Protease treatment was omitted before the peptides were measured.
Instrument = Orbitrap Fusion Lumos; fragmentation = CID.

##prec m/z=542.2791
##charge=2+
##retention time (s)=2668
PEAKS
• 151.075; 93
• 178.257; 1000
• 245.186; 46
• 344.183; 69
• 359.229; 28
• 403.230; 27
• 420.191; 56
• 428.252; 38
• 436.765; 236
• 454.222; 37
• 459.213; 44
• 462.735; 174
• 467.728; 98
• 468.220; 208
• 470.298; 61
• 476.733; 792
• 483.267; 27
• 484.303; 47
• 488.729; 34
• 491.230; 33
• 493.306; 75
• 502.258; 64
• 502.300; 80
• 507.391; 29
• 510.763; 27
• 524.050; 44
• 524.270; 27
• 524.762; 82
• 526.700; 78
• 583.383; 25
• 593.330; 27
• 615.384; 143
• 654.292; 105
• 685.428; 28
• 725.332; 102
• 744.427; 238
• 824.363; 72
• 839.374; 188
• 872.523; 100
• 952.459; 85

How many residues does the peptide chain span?
Number of residues: 9.

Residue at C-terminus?
Leucine or isoleucine (L/I).

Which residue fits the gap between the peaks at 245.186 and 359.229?
Gap 114.043: asparagine (N), residue mass 114.043.

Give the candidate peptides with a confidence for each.
KM(ox)SQYANLL (99%)

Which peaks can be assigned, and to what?
b8 2+ (476.733); b8-NH3 2+ (468.220); b7 (839.374); b5 (654.292); b6 (725.332); b8-H2O 2+ (467.728); b8 (952.459); b7 2+ (420.191); y2 (245.186); b4 (491.230); y3 (359.229); y5 (593.330)
Probable second peptide in the scan: VLKEIVERV (2+), giving y3 (403.230); b4 (470.298); y4 (502.300); b5 (583.383); y5 (615.384); y6 (744.427); y7 (872.523)